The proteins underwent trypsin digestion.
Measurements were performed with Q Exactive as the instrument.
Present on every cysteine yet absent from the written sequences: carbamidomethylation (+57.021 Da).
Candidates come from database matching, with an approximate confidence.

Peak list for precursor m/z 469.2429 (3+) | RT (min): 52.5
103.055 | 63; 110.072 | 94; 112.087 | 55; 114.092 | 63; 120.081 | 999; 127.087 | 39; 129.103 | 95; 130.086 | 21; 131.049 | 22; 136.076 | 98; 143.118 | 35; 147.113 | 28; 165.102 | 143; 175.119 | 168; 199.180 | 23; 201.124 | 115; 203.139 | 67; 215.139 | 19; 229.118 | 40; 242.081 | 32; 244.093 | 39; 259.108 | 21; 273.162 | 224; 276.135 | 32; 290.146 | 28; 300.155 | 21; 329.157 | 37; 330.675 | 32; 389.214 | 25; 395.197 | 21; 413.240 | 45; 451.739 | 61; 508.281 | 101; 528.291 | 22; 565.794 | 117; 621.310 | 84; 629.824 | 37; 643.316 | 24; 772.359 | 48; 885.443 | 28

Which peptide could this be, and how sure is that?
FQDILEDVRDR
Probability: 99%
Not ruled out: nothing close

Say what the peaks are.
175.12 -> y1; 290.15 -> y2; 273.16 -> y4++; 330.68 -> y5++; 395.20 -> y6++; 451.74 -> y7++; 508.28 -> y8++; 565.79 -> y9++; 629.82 -> y10++; 276.14 -> b2; 528.29 -> y4-NH3; 643.32 -> y5-NH3; 772.36 -> y6-NH3; 885.44 -> y7-NH3; 621.31 -> y10-NH3++; 259.11 -> b2-NH3; 201.12 -> internal DI-CO; 229.12 -> internal DI; 244.09 -> internal QD; 112.09 -> Imm-R-NH3; 120.08 -> Imm-F

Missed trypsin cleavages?
The peptide has 1, after R9.

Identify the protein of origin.
Apolipoprotein B (APOB, A0A3Q2HRX3), residues 2507 to 2517.